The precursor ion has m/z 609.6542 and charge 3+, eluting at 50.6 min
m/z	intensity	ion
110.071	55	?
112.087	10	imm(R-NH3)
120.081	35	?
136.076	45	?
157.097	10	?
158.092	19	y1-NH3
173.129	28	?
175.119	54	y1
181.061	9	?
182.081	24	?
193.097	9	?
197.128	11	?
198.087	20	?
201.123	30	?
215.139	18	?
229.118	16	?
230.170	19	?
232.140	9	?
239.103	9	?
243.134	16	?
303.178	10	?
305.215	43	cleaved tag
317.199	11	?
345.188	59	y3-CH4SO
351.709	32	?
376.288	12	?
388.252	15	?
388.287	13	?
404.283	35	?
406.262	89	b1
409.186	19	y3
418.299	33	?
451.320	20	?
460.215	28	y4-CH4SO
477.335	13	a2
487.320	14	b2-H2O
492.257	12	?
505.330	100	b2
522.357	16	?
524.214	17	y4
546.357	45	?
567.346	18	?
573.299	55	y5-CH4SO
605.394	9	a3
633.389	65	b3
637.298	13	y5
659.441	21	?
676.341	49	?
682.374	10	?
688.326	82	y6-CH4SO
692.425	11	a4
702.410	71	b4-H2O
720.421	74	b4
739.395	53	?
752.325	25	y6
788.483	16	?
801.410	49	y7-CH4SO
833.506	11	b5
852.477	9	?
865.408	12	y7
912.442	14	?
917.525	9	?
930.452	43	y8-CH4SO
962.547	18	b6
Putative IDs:
* [TMTpro]-TVQSLEIDLDSM[Oxidation]R, 0.99
Mods: a TMTpro tag on the N-terminus and oxidation on M12; Chemical formula: C70[13C]7H132N18[15N]2O28S; Calculated mass: 1825.9416 Da; Neutral mass: 1825.941 Da

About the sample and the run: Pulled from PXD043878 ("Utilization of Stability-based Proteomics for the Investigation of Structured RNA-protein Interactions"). Species of origin: Homo sapiens. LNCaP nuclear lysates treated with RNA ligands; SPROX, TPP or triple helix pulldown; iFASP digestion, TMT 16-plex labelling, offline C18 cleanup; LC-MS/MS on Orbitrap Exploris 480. Recorded for this sample: strain: LNCaP; material: nuclear lysate. Peptides were produced with trypsin as the protease. The spectra come from Orbitrap Exploris 480, and fragmentation was by HCD.